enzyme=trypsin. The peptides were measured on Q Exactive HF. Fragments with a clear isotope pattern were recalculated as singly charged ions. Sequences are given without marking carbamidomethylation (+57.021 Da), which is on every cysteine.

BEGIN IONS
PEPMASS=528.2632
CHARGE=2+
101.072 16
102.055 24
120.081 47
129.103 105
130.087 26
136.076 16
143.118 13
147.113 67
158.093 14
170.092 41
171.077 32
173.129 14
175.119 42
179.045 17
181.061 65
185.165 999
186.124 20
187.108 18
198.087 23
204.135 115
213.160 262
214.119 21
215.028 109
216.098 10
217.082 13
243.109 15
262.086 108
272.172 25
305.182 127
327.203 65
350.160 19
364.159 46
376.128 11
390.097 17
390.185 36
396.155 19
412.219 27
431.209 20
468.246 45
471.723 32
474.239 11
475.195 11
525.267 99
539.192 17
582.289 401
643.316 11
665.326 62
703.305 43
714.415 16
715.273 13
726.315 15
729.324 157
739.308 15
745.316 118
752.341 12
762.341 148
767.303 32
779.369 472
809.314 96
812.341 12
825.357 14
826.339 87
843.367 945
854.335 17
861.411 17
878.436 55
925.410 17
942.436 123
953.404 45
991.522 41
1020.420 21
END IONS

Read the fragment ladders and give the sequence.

The precursor m/z of 528.2632 at charge 2+ translates to a neutral mass of 1054.512 Da.

y ladder, starting at 19.018 for water plus a proton, read from the C-terminus:
y1 147.113: +128.095 = K
y2 204.135: +57.022 = G
y3 305.182: +101.047 = T
y4 468.246: +163.064 = Y
y5 525.267: +57.021 = G
y6 582.289: +57.022 = G
y7 729.324: +147.035 = M(+15.99)
y8 843.367: +114.043 = N
y9 942.436: +99.069 = V
The whole peptide (MH+) lies 113.08 above the last y ion, matching L/I

b ladder from the N-terminus, baseline proton = 1.007:
b2 213.160: +212.153 = a gap that may be L/I + V (this step gives no order)
b3 327.203: +114.043 = N
b4 474.239: +147.036 = M(+15.99)

The spectrum is assigned to LVNM[Oxidation]GGYTGK, calculated mass 1054.512 Da. Note that the steps do not separate L from I.

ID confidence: very strong
Identified fragments: 129.103 (y_1-H2O), 130.087 (y_1-NH3), 136.076 (immonium Y), 147.113 (y_1), 185.165 (a_2), 186.124 (y_2-H2O), 187.108 (y_2-NH3), 204.135 (y_2), 213.160 (b_2), 214.119 (internal VN), 262.086 (internal NM[Oxidation]), 305.182 (y_3), 327.203 (b_3), 376.128 (internal NM[Oxidation]GG), 468.246 (y_4), 471.723 (y_9^2), 474.239 (b_4), 525.267 (y_5), 582.289 (y_6), 665.326 (y_7-CH4SO), 729.324 (y_7), 779.369 (y_8-CH4SO), 825.357 (y_8-H2O), 826.339 (y_8-NH3), 843.367 (y_8), 878.436 (y_9-CH4SO), 925.410 (y_9-NH3), 942.436 (y_9)